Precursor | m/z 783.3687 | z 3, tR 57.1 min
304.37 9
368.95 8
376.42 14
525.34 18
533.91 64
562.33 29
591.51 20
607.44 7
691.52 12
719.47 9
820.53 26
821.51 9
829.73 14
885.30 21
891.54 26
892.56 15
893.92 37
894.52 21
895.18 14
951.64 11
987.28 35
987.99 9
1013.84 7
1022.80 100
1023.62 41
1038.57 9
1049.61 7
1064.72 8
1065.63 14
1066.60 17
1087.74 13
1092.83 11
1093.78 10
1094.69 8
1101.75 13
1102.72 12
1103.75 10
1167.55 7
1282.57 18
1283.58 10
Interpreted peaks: y4 at 607.44; y4++ at 304.37; y5++ +E at 368.95; y8 +NSE at 1066.60; y8++ at 533.91; y9++ +D at 591.51; y13++ at 829.73; y14++ +E at 893.92; y15++ +D at 951.64; y16++ +A at 987.28; b1 +[iTRAQ8plex]-A at 376.42; b3 +AD at 562.33; b4 +E at 691.52; b5 +E at 820.53; b6 +A at 891.54; b7 +F at 1038.57; b8 +E at 1167.55; b9 +D at 1282.57; b16++ at 1087.74; y5-NH3 at 719.47; y8-NH3 at 1049.61; b5 isotope at 821.51; b6 isotope at 892.56; b9 isotope at 1283.58
Putative IDs:
1. [iTRAQ8plex]-AADEEAFEDNSEEYIRR: 99%
Mods: an iTRAQ 8-plex tag on the N-terminus; Calculated mass: 2347.0871 Da; Mass error: -1.2 ppm; Matched intensity: 57%; Protein match: Exportin-2 (Cse1l, A0ABK0L107); Protein positions: 356-372

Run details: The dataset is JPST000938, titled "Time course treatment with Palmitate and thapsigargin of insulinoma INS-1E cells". Organism of origin: Rattus rattus. Experimental condition: material: INS-1E insulinoma cells; strain: INS-1E. The proteins underwent trypsin digestion. These are CID spectra acquired on LTQ Orbitrap Velos. Fragment masses are of low resolution, good to about 0.5 m/z.